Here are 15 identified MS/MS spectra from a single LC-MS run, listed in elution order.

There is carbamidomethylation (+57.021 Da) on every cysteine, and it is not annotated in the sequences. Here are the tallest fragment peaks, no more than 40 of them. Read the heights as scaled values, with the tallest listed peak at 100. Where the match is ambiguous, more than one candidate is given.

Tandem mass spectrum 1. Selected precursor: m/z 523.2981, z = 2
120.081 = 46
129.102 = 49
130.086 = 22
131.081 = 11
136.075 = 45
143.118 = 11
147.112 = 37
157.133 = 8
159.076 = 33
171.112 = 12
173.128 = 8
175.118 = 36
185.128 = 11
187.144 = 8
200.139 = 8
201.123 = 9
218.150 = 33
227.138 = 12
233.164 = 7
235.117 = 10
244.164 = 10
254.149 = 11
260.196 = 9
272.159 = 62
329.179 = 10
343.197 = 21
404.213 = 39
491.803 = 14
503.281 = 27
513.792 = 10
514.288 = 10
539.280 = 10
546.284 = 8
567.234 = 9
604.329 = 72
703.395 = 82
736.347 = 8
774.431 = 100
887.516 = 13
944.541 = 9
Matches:
1. TGLAVTVGQ(deam)AK - very strong, 99%
Order not fixed by the main ion series: G8-Q9
Matched peaks: {"y1": 147.112, "y2": 218.150, "y4": 404.213, "y5": 503.281, "y6": 604.329, "y7": 703.395, "y8": 774.431, "y9": 887.516, "y10": 944.541, "b2": 159.076, "b3": 272.159, "b4": 343.197, "y1-H2O": 129.102, "y1-NH3": 130.086, "y2-H2O": 200.139, "y2-NH3": 201.123, "y3-H2O": 329.179, "b3-H2O": 254.149, "a2": 131.081, "a3": 244.164, "prec-H2O²⁺": 514.288, "internal GL-CO": 143.118, "internal LA-CO": 157.133, "internal GL": 171.112, "internal LA": 185.128}

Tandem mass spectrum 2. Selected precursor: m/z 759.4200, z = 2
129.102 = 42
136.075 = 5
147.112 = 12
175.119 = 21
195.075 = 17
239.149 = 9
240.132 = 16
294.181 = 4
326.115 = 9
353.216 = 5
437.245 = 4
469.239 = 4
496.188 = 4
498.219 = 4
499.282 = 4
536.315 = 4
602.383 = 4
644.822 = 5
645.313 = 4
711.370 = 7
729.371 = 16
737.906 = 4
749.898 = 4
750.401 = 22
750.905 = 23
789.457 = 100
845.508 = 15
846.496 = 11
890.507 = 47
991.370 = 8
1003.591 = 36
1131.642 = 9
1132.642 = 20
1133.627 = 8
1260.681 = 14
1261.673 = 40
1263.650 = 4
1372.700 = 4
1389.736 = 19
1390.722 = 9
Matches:
1. KQEQ(deam)LTPGVVYVR - strong, 95%
Order not fixed by the main ion series: P7-V9, Y11-V12
Matched peaks: {"y1": 175.119, "y3": 437.245, "y4": 536.315, "y7": 789.457, "y8": 890.507, "y9": 1003.591, "y10": 1132.642, "y11": 1261.673, "y12": 1389.736, "b6": 729.371, "y12-NH3": 1372.700, "b2-H2O": 239.149, "b2-NH3": 240.132, "b4-NH3": 498.219, "b6-H2O": 711.370, "prec-H2O²⁺": 750.401, "prec-NH3²⁺": 750.905, "internal PGVV": 353.216, "imm. Y": 136.075}

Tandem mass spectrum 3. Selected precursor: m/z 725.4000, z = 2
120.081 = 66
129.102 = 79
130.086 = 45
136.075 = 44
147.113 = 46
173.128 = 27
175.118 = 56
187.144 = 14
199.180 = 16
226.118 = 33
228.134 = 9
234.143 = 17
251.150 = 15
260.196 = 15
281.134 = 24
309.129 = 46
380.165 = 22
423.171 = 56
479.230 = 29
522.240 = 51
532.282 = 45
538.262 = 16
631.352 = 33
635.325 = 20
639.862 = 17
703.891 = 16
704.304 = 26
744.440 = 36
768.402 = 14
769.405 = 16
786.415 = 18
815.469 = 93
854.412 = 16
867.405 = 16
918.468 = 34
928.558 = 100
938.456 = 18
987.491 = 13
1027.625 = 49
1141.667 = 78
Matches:
1. (carb)-AGHNVIALVGGATAR - very strong, 99%
Order not fixed by the main ion series: A1-G2, G10-A14
Matched peaks: {"y1": 175.118, "y6": 532.282, "y7": 631.352, "y8": 744.440, "y9": 815.469, "y10": 928.558, "y11": 1027.625, "y12": 1141.667, "y13²⁺": 639.862, "b3": 309.129, "b4": 423.171, "b5": 522.240, "b6": 635.325, "a3": 281.134}

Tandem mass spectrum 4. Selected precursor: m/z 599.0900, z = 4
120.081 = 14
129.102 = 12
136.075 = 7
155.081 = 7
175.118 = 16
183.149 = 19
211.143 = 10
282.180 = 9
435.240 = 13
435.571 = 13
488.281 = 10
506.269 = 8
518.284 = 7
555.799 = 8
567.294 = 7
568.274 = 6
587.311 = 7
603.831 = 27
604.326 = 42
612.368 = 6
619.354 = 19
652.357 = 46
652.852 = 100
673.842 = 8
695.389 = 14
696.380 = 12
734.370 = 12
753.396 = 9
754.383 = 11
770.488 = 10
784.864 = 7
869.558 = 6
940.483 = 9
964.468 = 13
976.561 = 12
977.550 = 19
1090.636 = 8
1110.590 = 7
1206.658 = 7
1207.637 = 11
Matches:
1. KPPMLQPLALPPGLSVHQ(deam)ALER - strong, 90%
Order not fixed by the main ion series: K1-Q6, P7-A9, G13-L14, S15-V16, H17-Q18, A19-E21
Matched peaks: {"y1": 175.118, "y4": 488.281, "y6": 754.383, "y8": 940.483, "y10": 1110.590, "y10²⁺": 555.799, "y11": 1207.637, "y11²⁺": 604.326, "y12²⁺": 652.852, "y12³⁺": 435.571, "b6": 695.389, "b9": 976.561, "y9-H2O²⁺": 518.284, "internal PG": 155.081, "internal PL-CO": 183.149, "internal PL": 211.143, "internal PLA": 282.180, "internal PPMLQ": 567.294}

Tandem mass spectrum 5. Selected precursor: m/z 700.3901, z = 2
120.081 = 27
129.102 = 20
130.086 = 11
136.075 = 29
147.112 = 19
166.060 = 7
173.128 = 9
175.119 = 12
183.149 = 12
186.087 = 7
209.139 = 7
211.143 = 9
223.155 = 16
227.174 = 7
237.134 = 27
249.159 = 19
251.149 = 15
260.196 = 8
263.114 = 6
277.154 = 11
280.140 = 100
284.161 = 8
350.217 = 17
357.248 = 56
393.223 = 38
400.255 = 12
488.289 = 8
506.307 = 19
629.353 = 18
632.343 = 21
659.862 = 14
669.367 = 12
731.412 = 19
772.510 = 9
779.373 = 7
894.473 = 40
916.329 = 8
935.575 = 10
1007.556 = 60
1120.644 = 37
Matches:
1. (carb)-VHILYVGSMPLK - very strong, 99%
Order not fixed by the main ion series: G7-S8
Matched peaks: {"y1": 147.112, "y2": 260.196, "y3": 357.248, "y4": 488.289, "y6": 632.343, "y7": 731.412, "y8": 894.473, "y9": 1007.556, "y10": 1120.644, "y11²⁺": 629.353, "b2": 280.140, "b3": 393.223, "b4": 506.307, "b5": 669.367, "y1-H2O": 129.102, "y1-NH3": 130.086, "internal PL-CO": 183.149, "internal PL": 211.143, "internal HI-CO": 223.155, "internal IL": 227.174, "internal LY-CO": 249.159, "internal HI": 251.149, "internal LY": 277.154, "imm. Y": 136.075}

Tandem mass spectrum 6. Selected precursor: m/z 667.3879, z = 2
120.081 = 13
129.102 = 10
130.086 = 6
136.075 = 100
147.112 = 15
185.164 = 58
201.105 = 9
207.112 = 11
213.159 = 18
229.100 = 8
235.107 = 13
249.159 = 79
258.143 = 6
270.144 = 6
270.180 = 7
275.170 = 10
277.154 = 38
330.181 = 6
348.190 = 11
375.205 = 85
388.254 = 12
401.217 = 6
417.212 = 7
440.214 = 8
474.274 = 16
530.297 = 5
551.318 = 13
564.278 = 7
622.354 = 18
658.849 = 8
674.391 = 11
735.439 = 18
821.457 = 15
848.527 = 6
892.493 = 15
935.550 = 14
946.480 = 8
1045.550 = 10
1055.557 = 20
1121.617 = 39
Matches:
1. LVGQ(deam)SIIAYLQK - very strong, 99%
Order not fixed by the main ion series: L1-V2
Matched peaks: {"y1": 147.112, "y2": 275.170, "y3": 388.254, "y4": 551.318, "y5": 622.354, "y6": 735.439, "y7": 848.527, "y8": 935.550, "y10": 1121.617, "b2": 213.159, "b3": 270.180, "y1-H2O": 129.102, "y1-NH3": 130.086, "y2-NH3": 258.143, "a2": 185.164, "internal AY-CO": 207.112, "internal AY": 235.107, "internal YL-CO": 249.159, "internal YL": 277.154, "internal IAY": 348.190, "imm. Y": 136.075}

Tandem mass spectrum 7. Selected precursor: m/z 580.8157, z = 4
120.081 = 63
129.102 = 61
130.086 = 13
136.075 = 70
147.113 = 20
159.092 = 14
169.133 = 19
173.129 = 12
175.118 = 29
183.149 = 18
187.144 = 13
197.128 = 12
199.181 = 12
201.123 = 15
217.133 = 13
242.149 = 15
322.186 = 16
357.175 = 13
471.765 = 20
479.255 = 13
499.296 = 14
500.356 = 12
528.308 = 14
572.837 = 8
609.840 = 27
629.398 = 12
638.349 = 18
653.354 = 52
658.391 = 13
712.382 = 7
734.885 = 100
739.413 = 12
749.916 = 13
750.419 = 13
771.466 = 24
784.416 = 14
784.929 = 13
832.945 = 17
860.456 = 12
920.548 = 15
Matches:
1. LQDLVSPVYSYLWTRPAVGR - very strong, 99%
Order not fixed by the main ion series: L1-Q2, L4-S6, W13-R15, P16-G19
Matched peaks: {"y1": 175.118, "y5": 499.296, "y8²⁺": 471.765, "y9²⁺": 528.308, "y10²⁺": 609.840, "y11²⁺": 653.354, "y12²⁺": 734.885, "y13²⁺": 784.416, "y14²⁺": 832.945, "b2": 242.149, "b3": 357.175, "y7-NH3": 739.413, "b6-H2O": 638.349, "internal PV-CO": 169.133, "internal PV": 197.128, "imm. Y": 136.075, "imm. W": 159.092}

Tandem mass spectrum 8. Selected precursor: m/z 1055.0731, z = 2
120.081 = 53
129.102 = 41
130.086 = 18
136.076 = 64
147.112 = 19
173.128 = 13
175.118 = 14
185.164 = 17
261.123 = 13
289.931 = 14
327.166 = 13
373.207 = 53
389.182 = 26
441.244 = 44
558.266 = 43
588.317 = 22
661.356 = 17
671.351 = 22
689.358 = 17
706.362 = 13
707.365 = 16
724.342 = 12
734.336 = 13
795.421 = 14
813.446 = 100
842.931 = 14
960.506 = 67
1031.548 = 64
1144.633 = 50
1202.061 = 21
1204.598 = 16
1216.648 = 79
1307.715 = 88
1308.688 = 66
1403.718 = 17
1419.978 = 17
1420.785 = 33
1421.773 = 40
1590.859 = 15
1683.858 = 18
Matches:
1. IGSGGFGLIYLAFPTNKPEK - strong, 90%
Order not fixed by the main ion series: I1-L8, P14-K17, P18-E19
Matched peaks: {"y1": 147.112, "y3": 373.207, "y7": 813.446, "y8": 960.506, "y9": 1031.548, "y10": 1144.633, "y11": 1307.715, "y12": 1420.785, "b8": 689.358, "y1-H2O": 129.102, "y1-NH3": 130.086, "b7-H2O": 558.266, "b8-H2O": 671.351, "internal PTNK": 441.244, "imm. F": 120.081, "imm. Y": 136.076}

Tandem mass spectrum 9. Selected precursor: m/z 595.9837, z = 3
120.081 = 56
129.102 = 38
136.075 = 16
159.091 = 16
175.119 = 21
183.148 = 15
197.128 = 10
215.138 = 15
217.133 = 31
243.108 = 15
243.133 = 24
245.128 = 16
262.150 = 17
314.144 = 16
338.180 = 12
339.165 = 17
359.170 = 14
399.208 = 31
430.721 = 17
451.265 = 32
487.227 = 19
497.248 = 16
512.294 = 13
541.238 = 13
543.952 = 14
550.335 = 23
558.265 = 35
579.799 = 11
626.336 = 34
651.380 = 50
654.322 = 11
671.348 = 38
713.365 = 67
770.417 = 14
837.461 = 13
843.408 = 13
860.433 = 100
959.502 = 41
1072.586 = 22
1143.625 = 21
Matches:
1. (carb)-IPFNQALVFSNLHSR - very strong, 99%
Order not fixed by the main ion series: P2-Q5
Matched peaks: {"y1": 175.119, "y2": 262.150, "y3": 399.208, "y4": 512.294, "y5": 626.336, "y6": 713.365, "y7": 860.433, "y7²⁺": 430.721, "y8": 959.502, "y9": 1072.586, "y10": 1143.625, "y14³⁺": 543.952, "y7-NH3": 843.408, "b4-H2O": 497.248, "a1": 129.102, "internal PF-CO": 217.133, "internal NQ": 243.108, "internal PF": 245.128, "internal NQA": 314.144, "internal LHS": 338.180, "internal PFN": 359.170, "internal PFNQ": 487.227, "internal PFNQA": 558.265, "internal PFNQAL": 671.348, "imm. F": 120.081}

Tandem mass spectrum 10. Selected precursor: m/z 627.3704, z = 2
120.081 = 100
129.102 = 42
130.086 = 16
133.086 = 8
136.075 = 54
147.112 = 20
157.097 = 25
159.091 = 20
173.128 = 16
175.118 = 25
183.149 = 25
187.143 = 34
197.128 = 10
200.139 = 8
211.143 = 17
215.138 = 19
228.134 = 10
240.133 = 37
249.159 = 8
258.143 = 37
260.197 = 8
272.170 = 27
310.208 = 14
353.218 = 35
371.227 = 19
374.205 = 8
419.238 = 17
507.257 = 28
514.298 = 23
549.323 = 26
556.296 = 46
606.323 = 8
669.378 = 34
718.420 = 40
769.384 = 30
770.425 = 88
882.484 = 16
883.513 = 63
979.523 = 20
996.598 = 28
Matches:
1. (carb)-LTLLTLHFPR - very strong, 99%
Order not fixed by the main ion series: none
Matched peaks: {"y1": 175.118, "y2": 272.170, "y3": 419.238, "y4": 556.296, "y5": 669.378, "y6": 770.425, "y7": 883.513, "y8": 996.598, "y9²⁺": 549.323, "b1": 157.097, "b2": 258.143, "b3": 371.227, "b2-H2O": 240.133, "b3-H2O": 353.218, "a1": 129.102, "internal TL-CO": 187.143, "internal TL-H2O": 197.128, "internal TL": 215.138, "imm. F": 120.081}

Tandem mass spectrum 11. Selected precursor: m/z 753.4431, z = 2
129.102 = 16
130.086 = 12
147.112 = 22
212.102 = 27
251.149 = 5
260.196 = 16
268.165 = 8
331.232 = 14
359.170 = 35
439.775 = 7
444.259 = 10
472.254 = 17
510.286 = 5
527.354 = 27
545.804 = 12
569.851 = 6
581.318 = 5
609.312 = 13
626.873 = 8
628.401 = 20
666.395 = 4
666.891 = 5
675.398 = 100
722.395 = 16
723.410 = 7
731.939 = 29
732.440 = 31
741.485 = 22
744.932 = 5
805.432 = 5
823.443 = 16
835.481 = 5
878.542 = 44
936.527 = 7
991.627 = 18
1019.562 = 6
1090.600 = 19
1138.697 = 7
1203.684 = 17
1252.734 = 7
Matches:
1. (carb)-IPNFLHLTPVAIK - very strong, 99%
Order not fixed by the main ion series: P9-V10
Matched peaks: {"y1": 147.112, "y2": 260.196, "y3": 331.232, "y5": 527.354, "y6": 628.401, "y7": 741.485, "y8": 878.542, "y8²⁺": 439.775, "y9": 991.627, "y10": 1138.697, "y10²⁺": 569.851, "y11": 1252.734, "y11²⁺": 626.873, "y12²⁺": 675.398, "y1-NH3": 130.086, "y12-H2O²⁺": 666.395, "y12-NH3²⁺": 666.891, "a1": 129.102, "prec-NH3²⁺": 744.932, "internal PN": 212.102, "internal LH": 251.149, "internal PVA": 268.165, "internal PNF": 359.170, "internal PNFL": 472.254, "internal PNFLH": 609.312, "internal PNFLHL": 722.395}

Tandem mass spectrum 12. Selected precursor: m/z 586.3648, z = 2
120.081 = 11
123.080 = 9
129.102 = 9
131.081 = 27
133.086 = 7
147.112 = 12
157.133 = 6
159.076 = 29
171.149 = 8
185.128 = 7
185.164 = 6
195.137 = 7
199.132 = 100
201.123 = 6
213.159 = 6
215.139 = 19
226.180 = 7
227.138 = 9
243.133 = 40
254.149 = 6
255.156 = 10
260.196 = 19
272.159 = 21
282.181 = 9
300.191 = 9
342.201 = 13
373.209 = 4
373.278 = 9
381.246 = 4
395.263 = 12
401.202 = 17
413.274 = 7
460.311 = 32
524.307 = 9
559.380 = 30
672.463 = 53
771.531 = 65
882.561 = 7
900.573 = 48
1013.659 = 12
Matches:
1. SALQ(deam)VLVSILK - very strong, 99%
Order not fixed by the main ion series: S1-A2
Matched peaks: {"y1": 147.112, "y2": 260.196, "y3": 373.278, "y4": 460.311, "y5": 559.380, "y6": 672.463, "y7": 771.531, "y8": 900.573, "y9": 1013.659, "b2": 159.076, "b3": 272.159, "b4": 401.202, "y1-H2O": 129.102, "y8-H2O": 882.561, "b3-H2O": 254.149, "a2": 131.081, "a4": 373.209, "internal AL-CO": 157.133, "internal AL": 185.128, "internal VL-CO": 185.164, "internal SI": 201.123, "internal VL": 213.159, "internal LQ(deam)-CO": 215.139, "internal LQ(deam)": 243.133, "internal LVS-H2O": 282.181, "internal LVS": 300.191, "internal LQ(deam)V": 342.201, "internal LVSI": 413.274}

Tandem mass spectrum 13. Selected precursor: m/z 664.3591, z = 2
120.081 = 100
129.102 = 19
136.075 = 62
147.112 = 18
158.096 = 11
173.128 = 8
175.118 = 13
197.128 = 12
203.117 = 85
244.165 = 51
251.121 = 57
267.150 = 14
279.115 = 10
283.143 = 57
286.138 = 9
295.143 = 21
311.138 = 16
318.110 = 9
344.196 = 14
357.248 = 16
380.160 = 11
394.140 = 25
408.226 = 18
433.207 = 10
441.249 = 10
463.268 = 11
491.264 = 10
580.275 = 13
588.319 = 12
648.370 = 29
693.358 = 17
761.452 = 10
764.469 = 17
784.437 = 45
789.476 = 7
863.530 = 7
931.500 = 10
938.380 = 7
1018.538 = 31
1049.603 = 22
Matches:
1. FMN(deam)AVFFLLPK - very strong, 99%
Order not fixed by the main ion series: F1-M2, F6-L8
Matched peaks: {"y1": 147.112, "y2": 244.165, "y3": 357.248, "y6": 764.469, "y7": 863.530, "y9": 1049.603, "b2": 279.115, "b3": 394.140, "y1-H2O": 129.102, "a2": 251.121, "internal N(deam)AV": 286.138, "internal MN(deam)A": 318.110, "internal FFL": 408.226, "internal N(deam)AVF": 433.207, "imm. F": 120.081}

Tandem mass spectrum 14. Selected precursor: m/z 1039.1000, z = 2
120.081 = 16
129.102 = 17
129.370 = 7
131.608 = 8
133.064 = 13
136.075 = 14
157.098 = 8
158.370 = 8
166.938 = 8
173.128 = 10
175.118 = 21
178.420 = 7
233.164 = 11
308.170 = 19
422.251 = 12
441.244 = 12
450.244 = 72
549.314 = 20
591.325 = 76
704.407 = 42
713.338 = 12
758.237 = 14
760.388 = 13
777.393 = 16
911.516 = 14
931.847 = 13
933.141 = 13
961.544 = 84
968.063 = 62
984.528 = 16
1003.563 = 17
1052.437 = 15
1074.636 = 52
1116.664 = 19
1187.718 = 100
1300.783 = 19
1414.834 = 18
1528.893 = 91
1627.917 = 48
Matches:
1. (carb)-VLGHVNNILISAVLPTAFR - very strong, 99%
Order not fixed by the main ion series: G3-H4, S11-V13, P15-F18
Matched peaks: {"y1": 175.118, "y5": 591.325, "y6": 704.407, "y9": 961.544, "y10": 1074.636, "y11": 1187.718, "y12": 1300.783, "y13": 1414.834, "y14": 1528.893, "y17²⁺": 911.516, "y18²⁺": 968.063, "b4": 450.244, "b5": 549.314, "b7": 777.393, "b9": 1003.563, "b10": 1116.664, "a4": 422.251, "internal LGH": 308.170, "internal VNNI": 441.244, "imm. F": 120.081}

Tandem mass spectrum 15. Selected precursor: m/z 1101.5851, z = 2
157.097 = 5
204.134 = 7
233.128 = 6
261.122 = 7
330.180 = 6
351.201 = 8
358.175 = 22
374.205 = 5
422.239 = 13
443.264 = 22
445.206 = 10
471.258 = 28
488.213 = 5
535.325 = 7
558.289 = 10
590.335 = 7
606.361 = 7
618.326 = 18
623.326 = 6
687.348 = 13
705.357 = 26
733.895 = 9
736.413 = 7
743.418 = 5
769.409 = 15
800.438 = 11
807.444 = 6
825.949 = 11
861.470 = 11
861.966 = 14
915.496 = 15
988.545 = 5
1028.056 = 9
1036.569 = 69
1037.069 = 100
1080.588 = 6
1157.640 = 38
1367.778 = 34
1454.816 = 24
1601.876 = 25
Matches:
1. (carb)-SPPYIFSPIPFLGHAIAFGK - very strong, 99%
Order not fixed by the main ion series: P2-Y4, P8-I9, P10-L12, G19-K20
Matched peaks: {"y2": 204.134, "y3": 351.201, "y4": 422.239, "y5": 535.325, "y6": 606.361, "y7": 743.418, "y8": 800.438, "y11": 1157.640, "y13": 1367.778, "y14": 1454.816, "y15": 1601.876, "y19²⁺": 1036.569, "b4": 488.213, "y19-NH3²⁺": 1028.056, "internal PY-CO": 233.128, "internal PY": 261.122, "internal PPY": 358.175, "internal PYI": 374.205, "internal PPYI": 471.258, "internal PPYIF": 618.326, "internal PFLGHA": 623.326, "internal PPYIFS": 705.357, "y19²⁺ 13C": 1037.069}

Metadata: Sample origin: Homo sapiens. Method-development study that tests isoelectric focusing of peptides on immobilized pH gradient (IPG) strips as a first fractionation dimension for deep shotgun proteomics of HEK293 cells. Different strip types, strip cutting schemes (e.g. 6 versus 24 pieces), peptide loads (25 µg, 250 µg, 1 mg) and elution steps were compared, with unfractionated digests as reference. Recorded for this sample: run type: fraction series; strain: HEK293; material: cells; dose: 1 mg peptide; fraction: 06. Proteolytic enzyme: trypsin. Frag. method: HCD.